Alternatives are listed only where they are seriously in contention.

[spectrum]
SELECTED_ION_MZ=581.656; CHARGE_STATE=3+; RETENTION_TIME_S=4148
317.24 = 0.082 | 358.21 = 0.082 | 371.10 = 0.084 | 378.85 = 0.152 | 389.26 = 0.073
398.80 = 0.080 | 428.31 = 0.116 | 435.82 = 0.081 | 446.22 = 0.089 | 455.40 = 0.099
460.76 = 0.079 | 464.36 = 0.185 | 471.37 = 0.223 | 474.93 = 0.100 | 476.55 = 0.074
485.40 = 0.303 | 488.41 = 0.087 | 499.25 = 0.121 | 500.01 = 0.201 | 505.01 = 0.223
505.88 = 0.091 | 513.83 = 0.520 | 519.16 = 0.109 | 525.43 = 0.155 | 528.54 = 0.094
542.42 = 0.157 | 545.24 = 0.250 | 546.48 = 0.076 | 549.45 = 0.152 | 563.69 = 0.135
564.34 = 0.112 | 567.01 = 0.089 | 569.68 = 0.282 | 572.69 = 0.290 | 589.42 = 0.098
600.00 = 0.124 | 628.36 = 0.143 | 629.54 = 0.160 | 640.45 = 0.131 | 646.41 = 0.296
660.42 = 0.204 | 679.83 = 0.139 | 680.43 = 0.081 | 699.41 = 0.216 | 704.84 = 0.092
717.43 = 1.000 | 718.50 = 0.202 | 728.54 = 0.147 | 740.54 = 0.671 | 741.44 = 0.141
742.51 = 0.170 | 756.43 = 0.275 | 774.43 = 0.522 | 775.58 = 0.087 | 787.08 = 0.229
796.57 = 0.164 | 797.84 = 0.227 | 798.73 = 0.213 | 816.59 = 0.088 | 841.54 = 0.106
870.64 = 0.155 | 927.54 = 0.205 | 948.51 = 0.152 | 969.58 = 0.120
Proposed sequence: LKEQLEEVGATVE[Carbamidomethyl]IK
Confidence: doubtful, 30%
Also possible: LKEQLEEVGATVE[Carbamidomethyl]LK (doubtful, 30%); LKEQLEEVGATVEIK[Carbamidomethyl] (doubtful, 5%)
Precursor neutral mass: 1741.946 Da
Peaks accounted for for the leading candidate:
- y3, 446.22
- y4, 545.24
- y5, 646.41
- y6, 717.43
- y7, 774.43
- b4, 499.25
- b7^2+, 435.82
- b8, 969.58
- b8^2+, 485.40
- b9^2+, 513.83
- b10^2+, 549.45
- b11^2+, 600.00
- b8-18^2+, 476.55
- b3 or b6^2+, 371.10
- b13^2+ or y13-18^2+, 742.51
- y6 13C, 718.50
- y7 13C, 775.58

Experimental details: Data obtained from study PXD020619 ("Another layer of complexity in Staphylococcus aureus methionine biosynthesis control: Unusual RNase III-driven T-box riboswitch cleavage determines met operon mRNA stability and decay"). The sample is from Staphylococcus aureus subsp. aureus str. Newman. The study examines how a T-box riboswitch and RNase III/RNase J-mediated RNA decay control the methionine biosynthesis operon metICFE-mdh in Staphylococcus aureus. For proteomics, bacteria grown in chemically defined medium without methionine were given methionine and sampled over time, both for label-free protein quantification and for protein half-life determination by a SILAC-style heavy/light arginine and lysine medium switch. The sample: strain: Newman; material: cells; medium: chemically defined medium without methionine; treatment: methionine addition after methionine deprivation; dose: 10 mM methionine; time: 240 min after methionine addition; method: Orbitrap Elite, label-free. The proteins had been digested by trypsin. Fragmentation | CID. Fragment tolerance: 0.5 m/z.